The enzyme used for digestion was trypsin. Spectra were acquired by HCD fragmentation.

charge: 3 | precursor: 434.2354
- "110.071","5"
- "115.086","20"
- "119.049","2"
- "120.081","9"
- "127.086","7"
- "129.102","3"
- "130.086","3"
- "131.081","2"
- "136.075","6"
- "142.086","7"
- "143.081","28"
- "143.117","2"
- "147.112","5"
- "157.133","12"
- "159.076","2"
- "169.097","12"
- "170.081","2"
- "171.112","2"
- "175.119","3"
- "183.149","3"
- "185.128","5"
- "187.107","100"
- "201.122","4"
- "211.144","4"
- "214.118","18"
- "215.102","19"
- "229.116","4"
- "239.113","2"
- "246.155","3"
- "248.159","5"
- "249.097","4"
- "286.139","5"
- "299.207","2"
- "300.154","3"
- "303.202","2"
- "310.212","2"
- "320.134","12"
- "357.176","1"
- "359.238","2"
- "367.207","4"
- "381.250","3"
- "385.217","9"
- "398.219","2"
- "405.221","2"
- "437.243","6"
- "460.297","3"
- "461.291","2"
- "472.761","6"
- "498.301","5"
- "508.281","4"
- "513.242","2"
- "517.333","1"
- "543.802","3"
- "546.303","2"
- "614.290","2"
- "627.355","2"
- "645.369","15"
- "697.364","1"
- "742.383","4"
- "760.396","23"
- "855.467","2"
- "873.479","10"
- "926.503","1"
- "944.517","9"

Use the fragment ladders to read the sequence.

Neutral precursor mass: 1299.684 Da, from m/z 434.2354 at charge 3+.

y series (read from the C-terminus; start 19.018, water plus a proton):
y1 147.112: +128.094 = K
y2 248.159: +101.047 = T
y3 385.217: +137.058 = H
y4 498.301: +113.084 = L/I
y5 645.369: +147.068 = F
y6 760.396: +115.027 = D
y7 873.479: +113.083 = L/I
y8 944.517: +71.038 = A
Beyond the last y ion, up to the whole peptide (MH+): 356.17 = an unresolved gap

b ions, from the N-terminus, starting at a proton (1.007):
b2 215.102: +214.095 = a gap, perhaps D + V
b3 286.139: +71.037 = A
b4 357.176: +71.037 = A

Sequence with mass gaps: (214.095 Da)AAALDFLHTK. L is written for L/I.

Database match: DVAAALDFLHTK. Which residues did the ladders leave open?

DV weighs 214.095, for the gap of 214.095.
Peptide mass: 1299.682 Da (calculated).

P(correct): 99%
Matched peaks: 147.112 (y1); 248.159 (y2); 385.217 (y3); 498.301 (y4); 645.369 (y5); 760.396 (y6); 873.479 (y7); 437.243 (y7++); 944.517 (y8); 472.761 (y8++); 508.281 (y9++); 543.802 (y10++); 215.102 (b2); 286.139 (b3); 357.176 (b4); 129.102 (y1-H2O); 130.086 (y1-NH3); 367.207 (y3-H2O); 627.355 (y5-H2O); 742.383 (y6-H2O); 855.467 (y7-H2O); 926.503 (y8-H2O); 187.107 (a2); 115.086 (internal AA-CO); 143.081 (internal AA); 143.117 (internal VA-CO); 157.133 (internal AL-CO); 171.112 (internal VA); 185.128 (internal AL); 201.122 (internal LD-CO); 214.118 (internal AAA); 229.116 (internal LD); 239.113 (internal HT); 300.154 (internal ALD); 398.219 (internal FLH); 513.242 (internal DFLH); 110.071 (immonium H); 120.081 (immonium F)